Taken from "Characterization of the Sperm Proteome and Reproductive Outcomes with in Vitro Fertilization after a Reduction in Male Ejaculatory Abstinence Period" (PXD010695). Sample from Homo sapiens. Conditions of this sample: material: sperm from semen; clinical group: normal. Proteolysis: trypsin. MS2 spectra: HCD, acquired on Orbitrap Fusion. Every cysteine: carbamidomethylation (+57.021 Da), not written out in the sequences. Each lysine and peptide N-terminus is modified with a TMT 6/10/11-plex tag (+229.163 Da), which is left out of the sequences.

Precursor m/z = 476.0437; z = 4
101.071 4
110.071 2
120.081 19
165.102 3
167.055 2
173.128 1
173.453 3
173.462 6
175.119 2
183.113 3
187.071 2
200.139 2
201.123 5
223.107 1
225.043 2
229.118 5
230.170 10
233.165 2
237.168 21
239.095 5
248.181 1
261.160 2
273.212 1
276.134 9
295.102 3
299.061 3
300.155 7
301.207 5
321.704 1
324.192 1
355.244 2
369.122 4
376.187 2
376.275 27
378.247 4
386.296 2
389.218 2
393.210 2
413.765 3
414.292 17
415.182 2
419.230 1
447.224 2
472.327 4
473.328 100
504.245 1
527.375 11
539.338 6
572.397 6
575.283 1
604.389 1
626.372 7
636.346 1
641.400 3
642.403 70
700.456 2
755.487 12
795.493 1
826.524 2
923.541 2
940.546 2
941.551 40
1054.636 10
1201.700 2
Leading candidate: ALLDIADLFQVPK, 99%
Chemical formula: C84[13C]8H151N17[15N]2O23 | Calculated monoisotopic mass: 1900.1439 Da | Precursor mass error: +0.9 ppm | Share of listed intensity explained: 83% | Bonds covered: 12 of 12 | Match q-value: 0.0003 | Stretches of unproven order: none
Fragment assignments: 376.275 [y1], 473.328 [y2], 237.168 [y2++], 572.397 [y3], 700.456 [y4], 301.207 [b1], 414.292 [b2], 527.375 [b3], 642.403 [b4], 755.487 [b5], 826.524 [b6], 941.551 [b7], 1054.636 [b8], 1201.700 [b9], 923.541 [b7-H2O], 273.212 [a1], 386.296 [a2], 187.071 [int(AD)], 201.123 [int(LD-CO)], 229.118 [int(LD)], 233.165 [int(LF-CO)], 261.160 [int(LF)], 276.134 [int(FQ)], 300.155 [int(DIA)], 376.187 [int(DLF)], 389.218 [int(LFQ)], 415.182 [int(DIAD)], 447.224 [int(ADLF)], 504.245 [int(DLFQ)], 101.071 [imm Q], 120.081 [imm F], 230.170 [tag ion]